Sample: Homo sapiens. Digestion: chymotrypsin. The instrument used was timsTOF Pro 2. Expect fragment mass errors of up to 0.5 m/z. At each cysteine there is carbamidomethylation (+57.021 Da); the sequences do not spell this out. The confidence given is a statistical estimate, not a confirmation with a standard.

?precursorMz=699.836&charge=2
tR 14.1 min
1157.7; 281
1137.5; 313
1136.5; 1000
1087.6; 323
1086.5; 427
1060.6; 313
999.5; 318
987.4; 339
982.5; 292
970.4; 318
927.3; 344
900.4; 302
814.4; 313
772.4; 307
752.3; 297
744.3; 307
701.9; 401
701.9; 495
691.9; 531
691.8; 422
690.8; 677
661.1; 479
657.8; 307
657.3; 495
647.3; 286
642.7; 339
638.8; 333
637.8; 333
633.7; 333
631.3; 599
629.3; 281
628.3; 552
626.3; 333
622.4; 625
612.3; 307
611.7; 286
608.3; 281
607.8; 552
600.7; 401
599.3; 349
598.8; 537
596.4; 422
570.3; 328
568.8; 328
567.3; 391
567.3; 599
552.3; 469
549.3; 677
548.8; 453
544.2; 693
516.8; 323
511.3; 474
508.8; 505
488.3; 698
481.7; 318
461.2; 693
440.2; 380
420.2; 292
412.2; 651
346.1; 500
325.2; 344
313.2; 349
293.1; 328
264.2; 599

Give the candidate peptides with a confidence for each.
SPQVSEDGKAHPF (confidence 0.99)

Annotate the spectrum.
y5 599.3; y8 900.4; y9 987.4; y10 1086.5; y11++ 607.8; b3 313.2; b4 412.2; b6 628.3; b10 999.5; b11 1136.5; y12-H2O++ 647.3; b10-NH3 982.5; precursor-H2O++ 690.8; b6 M+1 629.3; y10 M+1 1087.6; b11 M+1 1137.5

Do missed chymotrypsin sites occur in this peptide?
The peptide contains none.

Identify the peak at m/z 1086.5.
m/z 1086.5 represents y10, namely the last 10 residues (VSEDGKAHPF), charge 1+.